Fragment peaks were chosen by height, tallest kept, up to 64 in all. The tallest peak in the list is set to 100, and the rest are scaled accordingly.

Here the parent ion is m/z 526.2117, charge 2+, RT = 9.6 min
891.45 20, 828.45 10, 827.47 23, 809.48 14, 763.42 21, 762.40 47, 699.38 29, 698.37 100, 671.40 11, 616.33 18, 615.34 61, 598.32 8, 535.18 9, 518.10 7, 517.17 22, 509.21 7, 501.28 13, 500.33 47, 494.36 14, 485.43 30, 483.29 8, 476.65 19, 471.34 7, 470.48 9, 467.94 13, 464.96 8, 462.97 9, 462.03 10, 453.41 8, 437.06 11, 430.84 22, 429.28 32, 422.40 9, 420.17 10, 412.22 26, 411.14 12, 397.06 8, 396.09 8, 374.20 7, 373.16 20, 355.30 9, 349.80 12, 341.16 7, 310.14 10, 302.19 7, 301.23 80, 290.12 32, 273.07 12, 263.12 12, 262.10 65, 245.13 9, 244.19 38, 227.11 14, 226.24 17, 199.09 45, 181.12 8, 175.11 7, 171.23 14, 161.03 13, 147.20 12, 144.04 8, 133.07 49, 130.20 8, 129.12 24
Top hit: C[+57.0215]EM[+15.9949]DAQGPK
ID confidence: secure
Modifications: carbamidomethylation on C1 and oxidation on M3 | Calculated mass: 1050.4110 Da | Protein: Testin (TES, Q9UGI8) | Position in protein: 196-204
Peak annotations:
y1-H2O+	129.12
a1+	133.07
y1+	147.20
y2-H2O+	226.24
y2+	244.19
a2+	262.10
b2+	290.12
y3+	301.23
y4-NH3+	412.22
y4+	429.28
b3+	437.06
y5-NH3+	483.29
y5+	500.33
y5+ 13C	501.28
p-H2O++	517.17
y6-NH3+	598.32
y6+	615.34
y6+ 13C	616.33
y7+	762.40
y7+ 13C	763.42
y8+	891.45

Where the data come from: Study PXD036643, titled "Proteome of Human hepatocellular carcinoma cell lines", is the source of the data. The sample originates from Homo sapiens. Recorded for this sample: run type: fraction series; strain: HCCLM3; material: cultured cells; health: hepatocellular carcinoma; medium: DMEM with 10% fetal bovine serum; extract: whole-cell lysate tryptic peptides, high-pH reversed-phase fractionated; fraction: 1. The proteins had been digested by trypsin. Fragment spectra were generated by HCD and measured on Q Exactive HF. Fragment masses are of low resolution, good to about 0.5 m/z.